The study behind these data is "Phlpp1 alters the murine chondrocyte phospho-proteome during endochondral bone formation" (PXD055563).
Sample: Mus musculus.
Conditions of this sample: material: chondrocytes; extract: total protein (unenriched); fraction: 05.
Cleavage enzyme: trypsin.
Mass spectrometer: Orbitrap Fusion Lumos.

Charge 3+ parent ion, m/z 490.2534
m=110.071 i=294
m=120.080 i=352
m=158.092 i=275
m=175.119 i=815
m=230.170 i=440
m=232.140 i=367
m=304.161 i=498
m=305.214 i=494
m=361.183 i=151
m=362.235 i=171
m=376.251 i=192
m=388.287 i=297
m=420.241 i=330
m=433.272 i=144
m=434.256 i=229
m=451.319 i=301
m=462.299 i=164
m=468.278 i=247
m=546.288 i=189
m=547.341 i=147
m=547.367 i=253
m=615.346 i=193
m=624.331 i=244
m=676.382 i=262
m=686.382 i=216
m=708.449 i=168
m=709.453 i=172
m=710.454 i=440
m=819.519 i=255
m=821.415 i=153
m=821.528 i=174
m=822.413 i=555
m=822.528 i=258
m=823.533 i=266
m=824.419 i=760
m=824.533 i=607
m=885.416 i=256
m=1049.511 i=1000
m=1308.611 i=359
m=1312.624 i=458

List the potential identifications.
(tmtpro)-DFGAQREEGR 99%

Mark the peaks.
| m/z | ion |
|---|---|
| 175.119 | y1 |
| 232.140 | y2 |
| 361.183 | y3 |
| 1049.511 | y9 |
| 420.241 | b1 |
| 624.331 | b3 |
| 158.092 | y1-NH3 |
| 885.416 | y8-NH3 |
| 120.080 | imm F |
| 305.214 | cleaved tag |

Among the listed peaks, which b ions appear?
b1 and b3.

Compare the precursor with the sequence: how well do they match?
The m/z should be 490.2536 in theory, so the error is -0.5 ppm.